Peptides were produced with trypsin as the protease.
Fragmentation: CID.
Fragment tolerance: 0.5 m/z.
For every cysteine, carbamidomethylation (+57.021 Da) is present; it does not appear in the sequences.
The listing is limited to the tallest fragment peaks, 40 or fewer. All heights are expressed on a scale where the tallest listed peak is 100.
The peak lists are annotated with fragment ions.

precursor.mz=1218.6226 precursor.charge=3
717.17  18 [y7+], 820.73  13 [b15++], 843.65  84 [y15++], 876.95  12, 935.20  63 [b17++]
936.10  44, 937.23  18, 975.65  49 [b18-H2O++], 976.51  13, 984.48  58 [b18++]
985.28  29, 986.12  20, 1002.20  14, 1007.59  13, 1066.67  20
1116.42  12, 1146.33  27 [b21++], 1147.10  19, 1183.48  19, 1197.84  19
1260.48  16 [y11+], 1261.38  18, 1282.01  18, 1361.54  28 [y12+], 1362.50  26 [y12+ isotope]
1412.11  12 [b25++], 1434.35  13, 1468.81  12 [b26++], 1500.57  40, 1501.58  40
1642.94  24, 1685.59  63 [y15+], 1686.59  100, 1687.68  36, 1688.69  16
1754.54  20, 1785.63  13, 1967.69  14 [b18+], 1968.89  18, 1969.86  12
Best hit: WALSQSNPSALRETVVEVPQVTWEDIGGLEDVK as its M+1 isotope
Assignment confidence: 0.60
Precursor neutral mass: 3652.846 Da (M+1 peak)